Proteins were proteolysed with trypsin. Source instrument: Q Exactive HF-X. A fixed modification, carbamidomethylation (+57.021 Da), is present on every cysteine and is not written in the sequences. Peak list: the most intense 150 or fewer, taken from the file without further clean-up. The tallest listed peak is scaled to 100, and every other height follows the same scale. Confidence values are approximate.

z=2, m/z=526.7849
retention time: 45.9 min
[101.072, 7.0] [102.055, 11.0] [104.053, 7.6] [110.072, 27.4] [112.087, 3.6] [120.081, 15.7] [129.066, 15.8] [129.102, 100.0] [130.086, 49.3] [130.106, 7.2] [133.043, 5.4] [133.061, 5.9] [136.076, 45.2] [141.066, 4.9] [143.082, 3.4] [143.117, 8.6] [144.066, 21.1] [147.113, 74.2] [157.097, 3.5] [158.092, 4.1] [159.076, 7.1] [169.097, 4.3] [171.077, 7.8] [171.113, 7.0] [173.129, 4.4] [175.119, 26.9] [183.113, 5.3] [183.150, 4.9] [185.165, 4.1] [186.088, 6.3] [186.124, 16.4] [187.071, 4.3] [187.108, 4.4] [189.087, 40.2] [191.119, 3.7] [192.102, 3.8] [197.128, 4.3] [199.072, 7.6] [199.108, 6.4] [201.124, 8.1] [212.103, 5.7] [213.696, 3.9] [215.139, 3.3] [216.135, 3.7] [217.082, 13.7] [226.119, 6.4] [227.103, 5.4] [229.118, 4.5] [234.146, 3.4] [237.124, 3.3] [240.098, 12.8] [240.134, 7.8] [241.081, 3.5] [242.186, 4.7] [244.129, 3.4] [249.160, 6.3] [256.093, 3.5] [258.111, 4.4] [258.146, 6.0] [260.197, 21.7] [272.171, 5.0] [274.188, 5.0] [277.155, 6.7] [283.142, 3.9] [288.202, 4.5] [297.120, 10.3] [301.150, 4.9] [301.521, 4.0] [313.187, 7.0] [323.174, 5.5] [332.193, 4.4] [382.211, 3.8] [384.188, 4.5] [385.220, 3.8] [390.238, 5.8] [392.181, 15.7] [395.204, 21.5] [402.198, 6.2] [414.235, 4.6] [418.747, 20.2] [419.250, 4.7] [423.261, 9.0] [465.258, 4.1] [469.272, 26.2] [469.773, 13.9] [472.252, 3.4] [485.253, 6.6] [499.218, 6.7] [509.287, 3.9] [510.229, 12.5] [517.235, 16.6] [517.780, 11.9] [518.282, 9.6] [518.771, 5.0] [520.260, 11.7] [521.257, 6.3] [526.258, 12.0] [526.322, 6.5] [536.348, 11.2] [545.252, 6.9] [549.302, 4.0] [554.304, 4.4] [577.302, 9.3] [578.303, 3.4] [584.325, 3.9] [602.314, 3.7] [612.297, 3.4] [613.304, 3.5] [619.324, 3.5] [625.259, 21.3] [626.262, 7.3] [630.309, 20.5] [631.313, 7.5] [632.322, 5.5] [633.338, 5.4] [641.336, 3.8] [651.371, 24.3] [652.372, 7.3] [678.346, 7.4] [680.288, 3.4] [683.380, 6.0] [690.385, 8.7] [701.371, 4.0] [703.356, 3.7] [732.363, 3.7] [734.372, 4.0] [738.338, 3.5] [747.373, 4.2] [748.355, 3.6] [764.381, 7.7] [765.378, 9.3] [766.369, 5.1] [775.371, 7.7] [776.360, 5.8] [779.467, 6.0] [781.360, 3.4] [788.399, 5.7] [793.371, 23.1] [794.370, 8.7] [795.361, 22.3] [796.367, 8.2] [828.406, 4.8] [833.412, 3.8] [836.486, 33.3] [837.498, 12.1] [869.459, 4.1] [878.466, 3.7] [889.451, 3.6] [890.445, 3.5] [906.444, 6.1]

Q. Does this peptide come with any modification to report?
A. No, none to report.

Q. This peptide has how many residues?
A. It contains 9 residues.

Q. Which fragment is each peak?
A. 129.102: y_1-H2O; 147.113: y_1; 130.086: y_1-NH3; 136.076: Y immonium; 189.087: a_2; 836.486: y_7; 469.272: y_8++; 651.371: y_5; 793.371: b_7; 260.197: y_2; 630.309: b_6; 418.747: y_7++; 186.124: internal GK; 392.181: internal DLY; 469.773: y_8++ iso1; 217.082: b_2; 517.780: parent-H2O++; 536.348: y_4; 518.282: parent-H2O++ iso1; 765.378: a_7; 423.261: y_3; 794.370: b_7 iso1; 201.124: internal DL-CO; 775.371: b_7-H2O; 199.072: b_2-H2O; 631.313: b_6 iso1; 652.372: y_5 iso1; 130.106: y_1-H2O iso1; 159.076: internal TG; 277.155: internal LY; 499.218: b_5-H2O; 249.160: internal LY-CO; 402.198: b_4; 779.467: y_6; 390.238: y_6++; 141.066: internal TG-H2O; 301.150: internal GKD; 242.186: y_2-H2O; 419.250: y_7++ iso1; 414.235: internal GKDL; 229.118: internal DL; 384.188: b_4-H2O; 216.135: internal KD-CO; 602.314: a_6; 256.093: b_3-H2O; 244.129: internal KD; 612.297: b_6-H2O

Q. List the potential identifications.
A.
1) DTGKDLYIK [0.99]

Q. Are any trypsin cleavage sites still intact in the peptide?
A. Missed cleavage count: 1; located after K4.

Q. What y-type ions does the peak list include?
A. y1, y2, y3, y4, y5, y6, y7 and y8.

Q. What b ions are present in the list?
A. b2, b4, b6 and b7.